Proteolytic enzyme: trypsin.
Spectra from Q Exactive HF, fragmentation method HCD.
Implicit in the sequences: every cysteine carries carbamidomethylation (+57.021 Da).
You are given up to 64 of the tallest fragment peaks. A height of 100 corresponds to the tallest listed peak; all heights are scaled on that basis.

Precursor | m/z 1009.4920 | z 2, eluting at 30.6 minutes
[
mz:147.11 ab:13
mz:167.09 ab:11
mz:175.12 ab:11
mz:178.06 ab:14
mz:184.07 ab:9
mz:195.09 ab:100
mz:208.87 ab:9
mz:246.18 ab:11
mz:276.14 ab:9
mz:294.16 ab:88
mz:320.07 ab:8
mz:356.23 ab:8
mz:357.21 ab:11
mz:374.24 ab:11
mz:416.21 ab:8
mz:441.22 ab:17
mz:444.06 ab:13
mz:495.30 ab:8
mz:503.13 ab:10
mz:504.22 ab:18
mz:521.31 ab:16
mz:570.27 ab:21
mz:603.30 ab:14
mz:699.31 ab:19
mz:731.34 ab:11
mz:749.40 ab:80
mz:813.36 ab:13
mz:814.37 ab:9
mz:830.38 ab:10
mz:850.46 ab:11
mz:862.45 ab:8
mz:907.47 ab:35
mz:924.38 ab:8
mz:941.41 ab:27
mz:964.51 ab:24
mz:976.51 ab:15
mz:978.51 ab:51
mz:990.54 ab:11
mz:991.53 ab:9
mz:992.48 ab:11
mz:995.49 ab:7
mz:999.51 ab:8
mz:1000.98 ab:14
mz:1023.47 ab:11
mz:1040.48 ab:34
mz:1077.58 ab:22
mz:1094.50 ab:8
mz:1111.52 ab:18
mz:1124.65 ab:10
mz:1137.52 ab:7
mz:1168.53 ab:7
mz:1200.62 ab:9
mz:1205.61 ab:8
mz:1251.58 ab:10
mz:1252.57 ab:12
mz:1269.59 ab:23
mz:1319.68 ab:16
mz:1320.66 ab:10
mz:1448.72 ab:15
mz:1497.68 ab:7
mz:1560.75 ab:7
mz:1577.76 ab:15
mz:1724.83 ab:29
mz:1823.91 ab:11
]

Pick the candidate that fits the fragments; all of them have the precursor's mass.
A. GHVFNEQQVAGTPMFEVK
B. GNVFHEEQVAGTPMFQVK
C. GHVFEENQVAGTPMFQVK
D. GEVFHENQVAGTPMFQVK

Best fit: C
Compare the matched b and y ions: 8 for A, 17 for B, 25 for C and 21 for D.

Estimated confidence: 0.99
Peak assignments: 195.09 = b2; 294.16 = b3; 749.40 = y6; 978.51 = y9; 907.47 = y8; 1040.48 = b9; 1724.83 = y15; 941.41 = b8; 1269.59 = b12; 1077.58 = y10; 570.27 = b5; 699.31 = b6; 1111.52 = b10; 504.22 = internal PMFQ; 441.22 = b4; 1319.68 = y12; 521.31 = y4; 1448.72 = y13; 1577.76 = y14; 1000.98 = p-NH3++; 603.30 = internal PMFQV; 147.11 = y1; 813.36 = b7; 1252.57 = b12-NH3; 246.18 = y2; 167.09 = a2; 1823.91 = y16; 357.21 = y3-NH3; 374.24 = y3; 1251.58 = b12-H2O; 276.14 = internal FQ; 814.37 = b15-NH3++; 924.38 = b8-NH3; 356.23 = y3-H2O; 1094.50 = b10-NH3; 1497.68 = b14; 1560.75 = y14-NH3; 1168.53 = b11